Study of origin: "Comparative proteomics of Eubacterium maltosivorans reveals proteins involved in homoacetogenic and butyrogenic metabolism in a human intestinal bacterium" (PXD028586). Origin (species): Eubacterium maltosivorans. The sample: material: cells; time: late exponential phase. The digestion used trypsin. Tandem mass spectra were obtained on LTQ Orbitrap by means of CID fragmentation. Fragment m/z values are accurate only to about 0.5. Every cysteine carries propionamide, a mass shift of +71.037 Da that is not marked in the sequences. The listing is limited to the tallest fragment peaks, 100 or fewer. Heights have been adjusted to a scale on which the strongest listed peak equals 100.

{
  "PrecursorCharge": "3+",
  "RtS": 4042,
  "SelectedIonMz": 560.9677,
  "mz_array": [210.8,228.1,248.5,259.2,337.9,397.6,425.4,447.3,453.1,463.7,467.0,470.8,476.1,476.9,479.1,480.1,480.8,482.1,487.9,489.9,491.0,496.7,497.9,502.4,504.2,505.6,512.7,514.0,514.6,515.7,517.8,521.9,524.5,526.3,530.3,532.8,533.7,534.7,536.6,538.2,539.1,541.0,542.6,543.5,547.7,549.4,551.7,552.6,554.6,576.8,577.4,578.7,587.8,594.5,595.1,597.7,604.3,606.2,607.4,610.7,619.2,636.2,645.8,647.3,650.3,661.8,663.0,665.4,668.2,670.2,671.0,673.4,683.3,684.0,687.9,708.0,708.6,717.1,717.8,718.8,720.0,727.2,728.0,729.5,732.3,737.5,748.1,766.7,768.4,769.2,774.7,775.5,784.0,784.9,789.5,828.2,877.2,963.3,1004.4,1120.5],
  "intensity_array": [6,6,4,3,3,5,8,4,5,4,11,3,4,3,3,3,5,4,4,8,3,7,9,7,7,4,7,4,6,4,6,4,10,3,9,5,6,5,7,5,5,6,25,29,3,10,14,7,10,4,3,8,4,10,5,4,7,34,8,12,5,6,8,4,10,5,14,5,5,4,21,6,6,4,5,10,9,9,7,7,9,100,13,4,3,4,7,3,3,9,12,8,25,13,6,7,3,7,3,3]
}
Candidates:
* LNELYDNKLTLDTK picked at isotope +1 [60%]
* LNELYDN(deam)KLTLDTK [20%]
Annotation (top candidate):
228.1	b2
467.0	y8(2+)
524.5	y9(2+)
543.5	b9-H2O(2+)
577.4	y5
606.2	y10(2+)
650.3	b11-H2O(2+)
708.0	b12-H2O(2+)
717.1	b12(2+)
727.2	y12(2+)
784.0	y13(2+)